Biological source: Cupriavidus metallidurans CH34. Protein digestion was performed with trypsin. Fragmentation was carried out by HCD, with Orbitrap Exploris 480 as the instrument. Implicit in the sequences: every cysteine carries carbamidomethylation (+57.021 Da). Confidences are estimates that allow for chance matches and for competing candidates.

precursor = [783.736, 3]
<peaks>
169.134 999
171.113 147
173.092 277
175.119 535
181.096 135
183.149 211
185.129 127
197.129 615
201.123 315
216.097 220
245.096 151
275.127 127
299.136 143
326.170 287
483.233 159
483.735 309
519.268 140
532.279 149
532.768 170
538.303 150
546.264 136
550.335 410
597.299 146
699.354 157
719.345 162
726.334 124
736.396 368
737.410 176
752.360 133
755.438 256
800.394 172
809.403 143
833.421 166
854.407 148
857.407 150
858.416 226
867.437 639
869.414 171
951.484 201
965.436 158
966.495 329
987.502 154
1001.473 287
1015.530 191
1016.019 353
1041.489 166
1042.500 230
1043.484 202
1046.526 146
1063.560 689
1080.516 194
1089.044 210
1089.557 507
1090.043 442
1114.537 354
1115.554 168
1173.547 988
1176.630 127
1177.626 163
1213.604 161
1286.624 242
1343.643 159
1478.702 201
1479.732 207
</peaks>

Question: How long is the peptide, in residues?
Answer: Its length is 21 residues.

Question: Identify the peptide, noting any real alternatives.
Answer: {"TAFGAPLRDEDIPVMADYLVR": 0.99}

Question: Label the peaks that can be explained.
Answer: 173.092 -> b2, 175.119 -> y1, 326.170 -> int. DIP, 532.279 -> y9++, 550.335 -> y4, 726.334 -> int. PLRDED, 736.396 -> y6, 867.437 -> y7, 951.484 -> y16++, 966.495 -> y8, 1015.530 -> y18++, 1041.489 -> b10-NH3, 1046.526 -> y9-NH3, 1063.560 -> y9, 1089.044 -> y19++, 1115.554 -> y20-H2O++, 1173.547 -> b11, 1176.630 -> y10, 1177.626 -> y10 M+1, 1286.624 -> b12

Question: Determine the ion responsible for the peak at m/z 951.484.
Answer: m/z 951.484 is due to y16++, that is, the last 16 residues (PLRDEDIPVMADYLVR), charge 2+.

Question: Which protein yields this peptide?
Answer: Sulfite:cytochrome c oxidoreductase subunit B (sorB, Q1LDM2), residues 87 to 107.

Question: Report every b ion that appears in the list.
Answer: b2, b11 and b12.